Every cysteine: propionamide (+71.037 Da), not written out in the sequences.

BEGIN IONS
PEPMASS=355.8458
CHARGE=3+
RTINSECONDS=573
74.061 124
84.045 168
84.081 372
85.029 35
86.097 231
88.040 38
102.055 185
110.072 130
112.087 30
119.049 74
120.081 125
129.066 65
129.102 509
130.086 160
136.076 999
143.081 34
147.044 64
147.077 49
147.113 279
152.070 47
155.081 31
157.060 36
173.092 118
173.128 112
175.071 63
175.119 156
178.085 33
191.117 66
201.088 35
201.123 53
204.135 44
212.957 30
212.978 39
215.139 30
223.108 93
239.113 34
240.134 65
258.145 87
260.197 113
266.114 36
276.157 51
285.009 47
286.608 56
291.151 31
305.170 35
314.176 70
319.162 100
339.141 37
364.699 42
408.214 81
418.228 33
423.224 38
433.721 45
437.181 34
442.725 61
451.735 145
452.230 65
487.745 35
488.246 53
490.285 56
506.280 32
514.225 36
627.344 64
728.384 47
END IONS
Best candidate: YSSTHTIEK
P(correct): 99%
Molecular formula: C46H72N12O17
Monoisotopic mass: 1064.5138 Da
Error: +1.6 ppm
Matched intensity: 67%
Bonds covered: 7 of 8
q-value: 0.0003
Protein: B-cell receptor-associated protein 29 (BCAP29, Q32KL9)
Residues: 73-81
Organism: Bos taurus
Precursor neutral mass: 1064.516 Da
Order taken from the database: T6-I7
Peak identities:
147.11: y_1
74.06: y_1++
276.16: y_2
490.29: y_4
627.34: y_5
314.18: y_5++
728.38: y_6
364.70: y_6++
408.21: y_7++
451.74: y_8++
129.10: y_1-H2O
130.09: y_1-NH3
258.15: y_2-H2O
305.17: y_5-H2O++
442.73: y_8-H2O++
223.11: a_2
147.08: int(SS-CO)
157.06: int(SS-H2O)
175.07: int(SS)
215.14: int(TI)
239.11: int(TH)
84.05: imm(E-H2O)
84.08: imm(K-NH3)
86.10: imm(L/I)
102.06: imm(E)
110.07: imm(H)
136.08: imm(Y)

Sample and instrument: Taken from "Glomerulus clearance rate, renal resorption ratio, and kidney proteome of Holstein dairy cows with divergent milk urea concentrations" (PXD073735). The sample is from Bos taurus. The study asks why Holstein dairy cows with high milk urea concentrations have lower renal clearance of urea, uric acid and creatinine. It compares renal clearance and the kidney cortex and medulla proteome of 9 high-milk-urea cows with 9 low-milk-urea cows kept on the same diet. Conditions of this sample: strain: German Holstein; material: kidney cortex and medulla; medium: total mixed ration, 15% crude protein. The proteins were cleaved with trypsin. The spectra were recorded on Q Exactive HF.